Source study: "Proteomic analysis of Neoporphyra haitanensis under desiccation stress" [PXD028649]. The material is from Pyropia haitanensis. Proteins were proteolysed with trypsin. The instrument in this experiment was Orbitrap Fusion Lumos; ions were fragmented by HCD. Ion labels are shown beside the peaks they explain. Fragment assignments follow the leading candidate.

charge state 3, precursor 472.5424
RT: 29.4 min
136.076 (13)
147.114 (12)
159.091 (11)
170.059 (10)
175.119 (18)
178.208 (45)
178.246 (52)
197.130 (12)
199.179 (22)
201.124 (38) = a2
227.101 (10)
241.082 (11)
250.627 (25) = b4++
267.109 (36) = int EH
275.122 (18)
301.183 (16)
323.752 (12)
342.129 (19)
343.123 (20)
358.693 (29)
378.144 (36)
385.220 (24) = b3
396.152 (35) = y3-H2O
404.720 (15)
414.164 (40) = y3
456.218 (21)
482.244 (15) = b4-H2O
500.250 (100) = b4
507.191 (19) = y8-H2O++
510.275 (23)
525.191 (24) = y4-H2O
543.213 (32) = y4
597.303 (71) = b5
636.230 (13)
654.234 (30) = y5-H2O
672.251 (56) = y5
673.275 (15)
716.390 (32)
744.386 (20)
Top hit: DLRDPFEEHEE
Certainty: confident
Close rivals: none found
Modifications: none; Monoisotopic mass: 1414.6001 Da; Mass error: +3.7 ppm; Bond coverage: 6 of 10; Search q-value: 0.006; Source protein: Protein PsbN (psbN, Q1XDG2); Precursor neutral mass: 1414.605 Da; Residues the ladder does not order: D1-R3, H9-E11